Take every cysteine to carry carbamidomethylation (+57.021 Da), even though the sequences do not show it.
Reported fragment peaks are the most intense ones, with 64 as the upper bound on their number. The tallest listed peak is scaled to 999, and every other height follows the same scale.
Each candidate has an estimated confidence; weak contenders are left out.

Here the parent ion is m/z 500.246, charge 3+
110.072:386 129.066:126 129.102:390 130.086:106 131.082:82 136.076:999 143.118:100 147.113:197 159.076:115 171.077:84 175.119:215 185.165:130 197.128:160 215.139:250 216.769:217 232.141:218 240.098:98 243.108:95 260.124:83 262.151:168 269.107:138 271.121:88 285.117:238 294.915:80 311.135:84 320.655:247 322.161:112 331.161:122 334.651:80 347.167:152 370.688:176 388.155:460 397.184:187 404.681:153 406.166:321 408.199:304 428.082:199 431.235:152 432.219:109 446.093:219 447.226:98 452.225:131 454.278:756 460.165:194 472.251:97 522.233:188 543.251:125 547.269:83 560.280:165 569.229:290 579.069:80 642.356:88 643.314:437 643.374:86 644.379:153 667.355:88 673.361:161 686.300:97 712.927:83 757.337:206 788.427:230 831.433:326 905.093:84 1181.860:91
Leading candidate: HMHYVGTLQNGNK, 99%
Formula: C64H99N21O19S
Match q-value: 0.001
Protein match: peptidylprolyl isomerase (A0A0F7SY40)
Organism: Phaffia rhodozyma
Measured neutral mass: 1497.716 Da
Order not fixed by the main ion series: H1-M2, G6-T7, N10-G11
Assignments:
110.072 386 H immonium
129.066 126 unknown
129.102 390 y1-H2O
130.086 106 y1-NH3
131.082 82 y2++
136.076 999 Y immonium
143.118 100 unknown
147.113 197 y1
159.076 115 unknown
171.077 84 unknown
175.119 215 unknown
185.165 130 unknown
197.128 160 unknown
215.139 250 unknown
216.769 217 unknown
232.141 218 unknown
240.098 98 unknown
243.108 95 unknown
260.124 83 unknown
262.151 168 unknown
269.107 138 b2
271.121 88 unknown
285.117 238 b4++
294.915 80 unknown
311.135 84 unknown
320.655 247 unknown
322.161 112 unknown
331.161 122 unknown
334.651 80 b5++
347.167 152 unknown
370.688 176 unknown
388.155 460 b3-H2O
397.184 187 unknown
404.681 153 b7-H2O++
406.166 321 b3
408.199 304 unknown
428.082 199 unknown
431.235 152 unknown
432.219 109 y4
446.093 219 unknown
447.226 98 unknown
452.225 131 unknown
454.278 756 unknown
460.165 194 unknown
472.251 97 unknown
522.233 188 unknown
543.251 125 y5-NH3
547.269 83 unknown
560.280 165 y5
569.229 290 b4
579.069 80 unknown
642.356 88 unknown
643.314 437 unknown
643.374 86 unknown
644.379 153 unknown
667.355 88 unknown
673.361 161 y6
686.300 97 unknown
712.927 83 unknown
757.337 206 unknown
788.427 230 unknown
831.433 326 y8
905.093 84 unknown
1181.860 91 unknown

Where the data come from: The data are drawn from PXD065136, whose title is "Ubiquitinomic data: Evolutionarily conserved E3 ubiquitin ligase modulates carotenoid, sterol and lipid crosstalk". Organism(s): Phaffia rhodozyma. The proteins had been digested by trypsin. Instrument and fragmentation method: Q Exactive HF-X, HCD.